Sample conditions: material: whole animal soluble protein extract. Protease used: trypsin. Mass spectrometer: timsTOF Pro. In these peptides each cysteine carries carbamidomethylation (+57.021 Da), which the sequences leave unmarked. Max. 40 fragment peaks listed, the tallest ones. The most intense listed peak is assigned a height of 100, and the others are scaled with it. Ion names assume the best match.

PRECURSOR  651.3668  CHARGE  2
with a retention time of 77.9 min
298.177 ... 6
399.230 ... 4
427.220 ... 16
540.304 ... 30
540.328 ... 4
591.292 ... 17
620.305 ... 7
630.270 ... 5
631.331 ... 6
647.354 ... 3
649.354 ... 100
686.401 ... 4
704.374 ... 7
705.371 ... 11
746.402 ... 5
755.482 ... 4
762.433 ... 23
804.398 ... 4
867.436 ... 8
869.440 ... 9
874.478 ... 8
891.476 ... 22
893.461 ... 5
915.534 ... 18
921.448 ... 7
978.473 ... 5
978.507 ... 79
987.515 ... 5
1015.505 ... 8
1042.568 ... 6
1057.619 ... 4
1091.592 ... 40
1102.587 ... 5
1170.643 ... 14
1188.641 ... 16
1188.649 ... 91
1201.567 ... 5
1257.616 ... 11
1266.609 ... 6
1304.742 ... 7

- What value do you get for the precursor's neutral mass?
  1300.719 Da, found by subtracting 1.00728 from the m/z and multiplying the difference by 2.

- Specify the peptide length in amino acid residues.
  Residues: 11.

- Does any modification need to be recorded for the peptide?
  No.

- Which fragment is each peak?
  * 298.177 = PLS internal
* 427.220 = PLSE internal
* 540.304 = b5+
* 649.354 = y5+
* 762.433 = y6+
* 891.476 = y7+
* 978.507 = y8+
* 1091.592 = y9+
* 1170.643 = y10-H2O+
* 1188.641 = y10+

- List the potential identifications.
  IPLSEIPFVMR (firm, 99%)

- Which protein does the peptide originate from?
  Cilia- and flagella-associated protein 251 (EDS130_LOCUS29839, A0A813ZVH0, Adineta ricciae), residues 861 to 871 (other genes whose proteins hold it: 6).

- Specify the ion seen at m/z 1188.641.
  The ion y10+ gives the peak at m/z 1188.641; it corresponds to the last 10 residues (PLSEIPFVMR), charge 1+.